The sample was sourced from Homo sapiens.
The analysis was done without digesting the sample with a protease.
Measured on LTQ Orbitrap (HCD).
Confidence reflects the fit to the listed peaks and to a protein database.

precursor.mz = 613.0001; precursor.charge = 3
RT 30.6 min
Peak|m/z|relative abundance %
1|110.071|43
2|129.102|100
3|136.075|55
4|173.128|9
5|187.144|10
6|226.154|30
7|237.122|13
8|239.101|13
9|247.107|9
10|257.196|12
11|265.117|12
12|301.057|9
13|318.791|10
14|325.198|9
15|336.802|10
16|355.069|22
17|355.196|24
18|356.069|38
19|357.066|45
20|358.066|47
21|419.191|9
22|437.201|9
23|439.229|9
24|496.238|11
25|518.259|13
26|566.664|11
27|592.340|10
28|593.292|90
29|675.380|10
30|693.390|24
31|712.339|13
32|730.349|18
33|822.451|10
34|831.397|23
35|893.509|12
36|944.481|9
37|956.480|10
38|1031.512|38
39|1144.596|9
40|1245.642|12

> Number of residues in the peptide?
Residue count: 16.

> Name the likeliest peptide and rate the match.
KKATYTISITHPKEYG, probability 99%

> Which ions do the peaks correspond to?
b2++ = 129.10, y5+ = 593.29, imm(Y) = 136.08, imm(H) = 110.07, y9+ = 1031.51, internal PK = 226.15, b6+ = 693.39, internal PKE = 355.20, y7+ = 831.40, y6+ = 730.35, y6-H2O+ = 712.34, internal PKEY = 518.26, y2+ = 239.10, internal TY-CO = 237.12, b2+ = 257.20, internal TY = 265.12, b8+ = 893.51, y11+ = 1245.64, y4+ = 496.24, b6-H2O+ = 675.38, b5+ = 592.34, internal TY-H2O = 247.11, y10+ = 1144.60, internal ATYT = 437.20, y8+ = 944.48, internal SITH = 439.23

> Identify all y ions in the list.
y2, y4, y5, y6, y7, y8, y9, y10 and y11.